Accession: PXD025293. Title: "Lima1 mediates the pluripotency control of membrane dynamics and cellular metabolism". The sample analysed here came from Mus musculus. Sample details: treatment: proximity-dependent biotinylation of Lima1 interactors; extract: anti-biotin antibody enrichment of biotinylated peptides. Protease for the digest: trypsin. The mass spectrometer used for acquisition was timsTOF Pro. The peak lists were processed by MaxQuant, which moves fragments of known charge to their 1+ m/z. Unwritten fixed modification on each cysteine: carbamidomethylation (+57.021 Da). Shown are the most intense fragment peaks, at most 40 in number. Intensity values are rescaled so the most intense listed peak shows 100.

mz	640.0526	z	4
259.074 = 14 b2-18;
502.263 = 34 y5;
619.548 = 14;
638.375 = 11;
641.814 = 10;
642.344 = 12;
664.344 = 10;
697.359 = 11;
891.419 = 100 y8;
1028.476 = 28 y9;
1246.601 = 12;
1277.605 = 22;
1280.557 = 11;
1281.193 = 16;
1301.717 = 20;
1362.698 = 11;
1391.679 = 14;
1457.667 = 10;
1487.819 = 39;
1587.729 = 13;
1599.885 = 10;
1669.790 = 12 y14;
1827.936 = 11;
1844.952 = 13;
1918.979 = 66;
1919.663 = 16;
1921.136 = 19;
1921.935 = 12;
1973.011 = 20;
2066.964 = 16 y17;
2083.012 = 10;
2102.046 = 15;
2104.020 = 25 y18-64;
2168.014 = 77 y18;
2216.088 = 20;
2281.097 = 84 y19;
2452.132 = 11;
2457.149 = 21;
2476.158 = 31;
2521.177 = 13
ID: EM[Oxidation]ITM[Oxidation]LHYDLLHHPYEPSGNK
Confidence in the match: fairly high
PTMs: oxidation on M2 and oxidation on M5
Molecular formula: C113H169N29O35S2
Monoisotopic mass: 2556.1777 Da
Matched intensity: 43%
Bond coverage: 7 of 20
Order not shown by the fragments: E1-M2, M5-H7, Y8-H12, P14-E16, P17-K21